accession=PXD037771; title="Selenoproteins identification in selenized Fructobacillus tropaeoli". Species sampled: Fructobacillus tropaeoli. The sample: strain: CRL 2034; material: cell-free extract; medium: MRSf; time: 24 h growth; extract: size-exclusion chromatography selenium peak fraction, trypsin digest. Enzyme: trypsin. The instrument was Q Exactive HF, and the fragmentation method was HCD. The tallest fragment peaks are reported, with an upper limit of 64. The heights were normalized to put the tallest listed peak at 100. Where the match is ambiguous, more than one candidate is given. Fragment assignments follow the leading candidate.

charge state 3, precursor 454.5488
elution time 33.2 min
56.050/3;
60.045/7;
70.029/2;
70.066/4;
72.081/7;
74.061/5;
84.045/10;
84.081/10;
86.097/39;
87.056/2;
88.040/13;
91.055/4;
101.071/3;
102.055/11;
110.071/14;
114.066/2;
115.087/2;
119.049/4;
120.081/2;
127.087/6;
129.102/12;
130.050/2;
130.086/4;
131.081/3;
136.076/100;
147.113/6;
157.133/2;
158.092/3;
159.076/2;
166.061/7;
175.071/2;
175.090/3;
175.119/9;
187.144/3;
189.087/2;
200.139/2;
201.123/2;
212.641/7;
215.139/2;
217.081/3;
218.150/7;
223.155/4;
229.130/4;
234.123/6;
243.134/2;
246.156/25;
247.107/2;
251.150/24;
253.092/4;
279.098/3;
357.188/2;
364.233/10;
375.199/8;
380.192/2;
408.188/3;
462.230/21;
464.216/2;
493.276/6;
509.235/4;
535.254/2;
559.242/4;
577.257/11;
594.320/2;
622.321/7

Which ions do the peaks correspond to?
136.076: immonium Y | 86.097: immonium L/I | 246.156: y2 | 251.150: b2 | 462.230: y4 | 110.071: immonium H | 88.040: immonium D | 102.055: immonium E | 577.257: y5 | 84.045: immonium E-H2O | 364.233: b3 | 175.119: y1 | 375.199: y3 | 60.045: immonium S | 622.321: b5 | 493.276: b4 | 223.155: a2 | 559.242: y5-H2O | 229.130: y2-NH3 | 509.235: int. HIEE | 158.092: y1-NH3 | 279.098: int. YD | 217.081: int. SE | 215.139: int. IE-CO | 189.087: int. SE-CO | 380.192: int. HIE | 594.320: a5 | 357.188: y3-H2O | 243.134: int. IE

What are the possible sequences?
IHIEEYDSEAR
Confidence in the match: 99%

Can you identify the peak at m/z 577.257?
What appears at m/z 577.257 is y5, namely the last 5 residues (DSEAR), charge 1+.

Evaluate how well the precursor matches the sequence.
We calculate m/z 454.5492, so the error is -1.0 ppm.

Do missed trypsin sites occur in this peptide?
No missed cleavages.